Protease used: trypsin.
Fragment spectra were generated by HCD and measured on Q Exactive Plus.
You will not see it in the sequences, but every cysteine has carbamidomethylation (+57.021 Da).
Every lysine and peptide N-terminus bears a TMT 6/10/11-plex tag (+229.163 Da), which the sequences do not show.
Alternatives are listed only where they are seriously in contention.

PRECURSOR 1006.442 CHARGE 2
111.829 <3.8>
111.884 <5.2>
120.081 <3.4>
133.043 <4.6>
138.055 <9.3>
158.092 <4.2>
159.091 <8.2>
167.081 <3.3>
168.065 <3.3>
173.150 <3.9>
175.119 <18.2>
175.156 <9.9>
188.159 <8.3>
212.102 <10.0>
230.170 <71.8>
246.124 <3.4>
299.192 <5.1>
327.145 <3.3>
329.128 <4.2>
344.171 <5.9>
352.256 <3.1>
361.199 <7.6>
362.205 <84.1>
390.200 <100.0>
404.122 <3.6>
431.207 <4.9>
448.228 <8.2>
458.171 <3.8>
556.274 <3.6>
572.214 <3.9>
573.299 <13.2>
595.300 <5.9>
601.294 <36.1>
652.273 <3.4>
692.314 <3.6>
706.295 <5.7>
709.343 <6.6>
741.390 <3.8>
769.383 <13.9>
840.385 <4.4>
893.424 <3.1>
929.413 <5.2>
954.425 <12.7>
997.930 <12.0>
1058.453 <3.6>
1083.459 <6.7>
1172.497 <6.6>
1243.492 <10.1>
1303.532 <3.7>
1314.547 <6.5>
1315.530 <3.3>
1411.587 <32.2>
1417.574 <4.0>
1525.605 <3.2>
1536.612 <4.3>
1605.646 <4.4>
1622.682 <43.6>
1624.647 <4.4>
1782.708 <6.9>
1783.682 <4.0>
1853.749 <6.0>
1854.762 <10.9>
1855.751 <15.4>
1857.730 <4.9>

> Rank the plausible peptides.
CPNPACENMNFSWR
How sure: high

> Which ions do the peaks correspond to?
| m/z | ion |
|---|---|
| 120.081 | imm F |
| 133.043 | imm C(cam) |
| 158.092 | y1-NH3 |
| 159.091 | imm W |
| 175.119 | y1 |
| 212.102 | internal PN |
| 230.170 | intact tag |
| 329.128 | internal PAC |
| 344.171 | y2-NH3 |
| 361.199 | y2 |
| 362.205 | a1 |
| 390.200 | b1 |
| 404.122 | internal CEN |
| 431.207 | y3-NH3 |
| 448.228 | y3 |
| 458.171 | internal PACE |
| 572.214 | internal PACEN |
| 573.299 | a3 |
| 595.300 | y4 |
| 601.294 | b3 |
| 692.314 | y5-NH3 |
| 706.295 | y11++ |
| 709.343 | y5 |
| 741.390 | a5 |
| 769.383 | b5 |
| 840.385 | y6 |
| 929.413 | b6 |
| 954.425 | y7 |
| 997.930 | precursor-NH3++ |
| 1058.453 | b7 |
| 1083.459 | y8 |
| 1172.497 | b8 |
| 1243.492 | y9 |
| 1303.532 | b9 |
| 1314.547 | y10 |
| 1411.587 | y11 |
| 1417.574 | b10 |
| 1525.605 | y12 |
| 1605.646 | y13-NH3 |
| 1622.682 | y13 |